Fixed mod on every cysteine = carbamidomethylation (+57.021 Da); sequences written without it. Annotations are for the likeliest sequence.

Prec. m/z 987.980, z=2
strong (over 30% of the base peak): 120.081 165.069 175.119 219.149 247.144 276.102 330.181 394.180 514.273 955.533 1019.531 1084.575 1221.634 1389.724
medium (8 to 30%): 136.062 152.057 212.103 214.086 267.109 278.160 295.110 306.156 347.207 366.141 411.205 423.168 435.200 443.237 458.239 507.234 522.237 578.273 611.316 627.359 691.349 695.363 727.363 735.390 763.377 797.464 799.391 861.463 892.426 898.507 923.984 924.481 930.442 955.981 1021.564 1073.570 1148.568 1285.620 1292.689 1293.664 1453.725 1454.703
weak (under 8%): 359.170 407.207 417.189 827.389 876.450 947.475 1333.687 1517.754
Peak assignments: 120.081 immonium F, 175.119 y1, 219.149 a2, 247.144 b2, 276.102 internal GAM[Oxidation], 306.156 internal PAH, 330.181 b3-CH4SO, 394.180 b3, 423.168 internal FM[Oxidation]Q, 435.200 internal PAHE, 443.237 y5-CH4SO, 458.239 b4-CH4SO, 507.234 y5, 514.273 y6-CH4SO, 522.237 b4, 578.273 y6, 627.359 y7-CH4SO, 691.349 y7, 695.363 y15-CH4SO^2, 727.363 y15^2, 763.377 b15^2, 797.464 y9-CH4SO, 799.391 a7, 827.389 b7, 861.463 y9, 892.426 b8-CH4SO, 898.507 y10-CH4SO, 955.533 y11-CH4SO, 955.981 p-CH4SO^2, 1019.531 y11, 1084.575 y12-CH4SO, 1148.568 y12, 1221.634 y13-CH4SO, 1285.620 y13, 1333.687 b13-CH4SO, 1389.724 y15-CH4SO, 1453.725 y15
Candidate peptides:
1. VFM[Oxidation]QPAHEGTGIIAGGAM[Oxidation]R: 0.99
Elemental formula: C84H135N25O26S2 | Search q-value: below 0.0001 | Protein match: Small ribosomal subunit protein uS5 (rpsE, B4F1K1) | Residues: 94-112 | Stretches of unproven order: V1-F2, P5-A6, G9-T10, G11-I12, G16-M18

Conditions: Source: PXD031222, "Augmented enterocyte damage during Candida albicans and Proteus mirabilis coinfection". Species in the dataset: Candida albicans and Proteus mirabilis HI4320. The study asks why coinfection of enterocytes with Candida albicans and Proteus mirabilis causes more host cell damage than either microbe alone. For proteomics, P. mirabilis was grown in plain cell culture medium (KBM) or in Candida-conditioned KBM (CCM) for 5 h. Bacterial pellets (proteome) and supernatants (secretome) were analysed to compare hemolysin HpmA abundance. Sample conditions: strain: HI4320; medium: KBM cell culture medium; treatment: none (unconditioned medium); time: 5 h. Enzyme used for proteolysis: trypsin. Mass spectrometer: Q Exactive HF.